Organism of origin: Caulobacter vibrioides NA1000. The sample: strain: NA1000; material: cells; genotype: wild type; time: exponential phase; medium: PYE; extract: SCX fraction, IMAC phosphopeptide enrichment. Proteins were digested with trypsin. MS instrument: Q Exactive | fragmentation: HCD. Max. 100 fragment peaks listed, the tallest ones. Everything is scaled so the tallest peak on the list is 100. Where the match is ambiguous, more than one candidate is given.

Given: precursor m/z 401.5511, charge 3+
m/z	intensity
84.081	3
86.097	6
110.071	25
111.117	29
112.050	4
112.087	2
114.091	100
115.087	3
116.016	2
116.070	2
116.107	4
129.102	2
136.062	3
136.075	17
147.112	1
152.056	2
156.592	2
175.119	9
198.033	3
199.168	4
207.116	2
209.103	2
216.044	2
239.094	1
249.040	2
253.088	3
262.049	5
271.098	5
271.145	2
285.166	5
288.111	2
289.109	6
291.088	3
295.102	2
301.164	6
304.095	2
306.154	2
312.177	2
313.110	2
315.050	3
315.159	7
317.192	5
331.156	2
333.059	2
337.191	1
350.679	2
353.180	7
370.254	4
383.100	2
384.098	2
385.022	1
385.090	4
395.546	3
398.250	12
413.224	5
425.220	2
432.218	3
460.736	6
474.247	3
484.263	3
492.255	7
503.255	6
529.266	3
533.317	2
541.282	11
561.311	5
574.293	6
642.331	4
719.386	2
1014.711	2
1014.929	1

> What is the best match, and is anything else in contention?
RQLYTGATHR
P(correct): 99%

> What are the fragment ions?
{"86.097": "Imm-L/I", "110.071": "Imm-H", "112.087": "Imm-R-NH3", "136.075": "Imm-Y", "156.592": "y2++", "175.119": "y1", "207.116": "y3++", "271.145": "y5++", "285.166": "b2", "312.177": "y2", "370.254": "a3", "395.546": "precursor-H2O+++", "398.250": "b3", "413.224": "y3", "484.263": "y4", "533.317": "a4", "541.282": "y5", "561.311": "b4", "642.331": "y6", "719.386": "b6"}

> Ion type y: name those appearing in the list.
y1, y2, y3, y4, y5 and y6.

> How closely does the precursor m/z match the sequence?
A theoretical m/z of 401.5511 puts the error at -0.1 ppm.

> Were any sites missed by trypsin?
1 missed, following R1.

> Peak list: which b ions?
b2, b3, b4 and b6.